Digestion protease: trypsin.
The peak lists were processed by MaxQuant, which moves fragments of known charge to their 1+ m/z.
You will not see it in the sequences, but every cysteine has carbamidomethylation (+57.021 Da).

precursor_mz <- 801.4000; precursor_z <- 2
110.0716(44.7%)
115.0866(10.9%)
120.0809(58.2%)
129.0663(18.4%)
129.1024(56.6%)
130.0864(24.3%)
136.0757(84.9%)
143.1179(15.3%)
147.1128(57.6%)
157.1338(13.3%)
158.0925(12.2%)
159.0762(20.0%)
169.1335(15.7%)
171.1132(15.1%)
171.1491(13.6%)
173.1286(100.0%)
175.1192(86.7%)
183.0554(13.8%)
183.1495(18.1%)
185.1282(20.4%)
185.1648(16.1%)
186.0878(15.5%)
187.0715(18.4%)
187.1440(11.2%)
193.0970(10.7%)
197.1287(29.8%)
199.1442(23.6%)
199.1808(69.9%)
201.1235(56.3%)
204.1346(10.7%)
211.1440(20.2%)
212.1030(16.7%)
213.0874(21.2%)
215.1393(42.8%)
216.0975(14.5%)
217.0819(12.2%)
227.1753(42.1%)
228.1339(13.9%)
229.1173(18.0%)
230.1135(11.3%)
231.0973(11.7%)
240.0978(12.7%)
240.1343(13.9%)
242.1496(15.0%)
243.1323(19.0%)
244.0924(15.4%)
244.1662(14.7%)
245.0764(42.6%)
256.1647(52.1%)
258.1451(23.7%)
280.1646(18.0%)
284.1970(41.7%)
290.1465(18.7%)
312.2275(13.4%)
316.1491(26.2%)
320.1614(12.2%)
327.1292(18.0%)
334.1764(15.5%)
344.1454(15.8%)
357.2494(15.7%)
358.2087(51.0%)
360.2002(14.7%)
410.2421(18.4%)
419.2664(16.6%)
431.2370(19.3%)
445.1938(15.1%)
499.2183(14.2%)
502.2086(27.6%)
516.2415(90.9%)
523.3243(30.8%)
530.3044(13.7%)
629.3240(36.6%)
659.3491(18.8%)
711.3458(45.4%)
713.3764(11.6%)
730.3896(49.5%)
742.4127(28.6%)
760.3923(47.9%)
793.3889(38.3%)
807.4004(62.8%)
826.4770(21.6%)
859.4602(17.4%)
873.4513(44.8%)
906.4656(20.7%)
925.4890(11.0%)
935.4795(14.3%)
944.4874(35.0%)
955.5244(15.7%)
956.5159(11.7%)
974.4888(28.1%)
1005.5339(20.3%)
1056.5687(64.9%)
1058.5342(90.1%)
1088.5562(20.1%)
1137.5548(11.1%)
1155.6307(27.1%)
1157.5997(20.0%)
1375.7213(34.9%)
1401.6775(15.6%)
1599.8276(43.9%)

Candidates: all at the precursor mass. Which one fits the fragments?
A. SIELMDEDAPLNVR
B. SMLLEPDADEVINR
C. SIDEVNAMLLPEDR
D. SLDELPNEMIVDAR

Pick C, SIDEVNAMLLPEDR. b and y ions matched: 3 for A, 1 for B, 13 for C and 6 for D.

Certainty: 90%
Fragment annotation: y1-NH3+ at 158.0925; a2+ at 173.1286; y1+ at 175.1192; b2+ at 201.1235; y2+ at 290.1465; b3+ at 316.1491; int. DEV at 344.1454; b4+ at 445.1938; y4-NH3+ at 499.2183; y4+ at 516.2415; y5+ at 629.3240; y6+ at 742.4127; y7+ at 873.4513; y8+ at 944.4874; y9+ at 1058.5342; y10+ at 1157.5997; y12+ at 1401.6775